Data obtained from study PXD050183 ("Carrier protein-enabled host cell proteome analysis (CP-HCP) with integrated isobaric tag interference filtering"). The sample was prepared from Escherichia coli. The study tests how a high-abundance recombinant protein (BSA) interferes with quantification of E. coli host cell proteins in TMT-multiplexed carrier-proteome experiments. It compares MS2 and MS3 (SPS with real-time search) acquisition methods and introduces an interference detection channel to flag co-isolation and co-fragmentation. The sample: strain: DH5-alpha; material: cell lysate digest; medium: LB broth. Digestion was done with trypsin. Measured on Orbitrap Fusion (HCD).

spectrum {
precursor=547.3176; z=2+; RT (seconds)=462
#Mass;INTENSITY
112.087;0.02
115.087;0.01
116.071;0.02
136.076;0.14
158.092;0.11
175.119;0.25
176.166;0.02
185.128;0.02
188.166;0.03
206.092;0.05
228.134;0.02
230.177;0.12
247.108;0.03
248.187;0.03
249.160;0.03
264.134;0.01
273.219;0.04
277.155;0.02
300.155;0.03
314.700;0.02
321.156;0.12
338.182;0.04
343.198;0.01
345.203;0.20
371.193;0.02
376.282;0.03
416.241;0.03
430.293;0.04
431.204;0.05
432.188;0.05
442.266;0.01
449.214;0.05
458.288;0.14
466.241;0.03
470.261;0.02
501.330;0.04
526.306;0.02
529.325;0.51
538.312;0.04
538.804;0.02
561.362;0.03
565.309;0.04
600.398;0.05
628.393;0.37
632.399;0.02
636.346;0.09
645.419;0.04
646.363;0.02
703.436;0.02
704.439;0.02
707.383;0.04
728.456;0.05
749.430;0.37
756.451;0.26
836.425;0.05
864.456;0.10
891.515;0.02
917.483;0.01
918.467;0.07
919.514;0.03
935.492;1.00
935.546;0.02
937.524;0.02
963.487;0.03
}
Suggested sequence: [TMT6plex]-DLAVQYR, probability 0.99
Calculated monoisotopic mass: 1092.6130 Da
Matched intensity: 58%
Species: Escherichia coli
Peak labels: 529.325 (b3), 749.430 (y6), 628.393 (b4), 756.451 (b5), 175.119 (y1), 345.203 (b1), 458.288 (b2), 136.076 (imm Y), 321.156 (y2-NH3), 158.092 (y1-NH3), 636.346 (y5), 600.398 (a4), 728.456 (a5), 449.214 (y3-NH3), 338.182 (y2), 565.309 (y4), 430.293 (a2), 501.330 (a3), 538.312 (prec-H2O^2), 466.241 (y3), 919.514 (b6), 228.134 (internal VQ), 112.087 (imm R-NH3), 538.804 (prec-NH3^2), 891.515 (a6), 185.128 (internal LA)